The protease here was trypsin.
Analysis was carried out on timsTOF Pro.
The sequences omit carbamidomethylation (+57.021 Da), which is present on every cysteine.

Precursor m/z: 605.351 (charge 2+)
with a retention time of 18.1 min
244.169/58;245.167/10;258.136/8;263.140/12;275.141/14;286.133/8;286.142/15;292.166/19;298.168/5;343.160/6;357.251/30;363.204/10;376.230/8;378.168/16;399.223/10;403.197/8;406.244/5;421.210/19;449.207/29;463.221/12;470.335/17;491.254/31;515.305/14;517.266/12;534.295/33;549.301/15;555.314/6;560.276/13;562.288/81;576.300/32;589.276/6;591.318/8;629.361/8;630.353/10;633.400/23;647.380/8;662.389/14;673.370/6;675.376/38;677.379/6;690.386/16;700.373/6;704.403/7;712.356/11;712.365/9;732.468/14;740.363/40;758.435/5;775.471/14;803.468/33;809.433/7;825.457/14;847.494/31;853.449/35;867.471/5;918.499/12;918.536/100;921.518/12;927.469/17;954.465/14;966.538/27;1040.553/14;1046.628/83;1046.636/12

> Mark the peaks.
mz,ion
244.169,y2
263.140,internal VY
275.141,b2-NH3
286.142,internal ADV
292.166,b2
357.251,y3
363.204,b3
378.168,internal DVY
449.207,internal ADVY
470.335,y4
491.254,internal DVYL
515.305,y9-NH3++
560.276,b5-NH3
633.400,y5
712.365,a6
732.468,y6
740.363,b6
825.457,a7
847.494,y7
853.449,b7
918.536,y8
966.538,b8
1046.628,y9

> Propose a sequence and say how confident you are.
YKADVYLLPK
Estimated confidence: 99%

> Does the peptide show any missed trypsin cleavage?
It contains 1, located after K2.

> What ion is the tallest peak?
m/z 918.536 = y8; the last 8 residues (ADVYLLPK), charge 1+.

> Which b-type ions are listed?
b2, b3, b6, b7 and b8.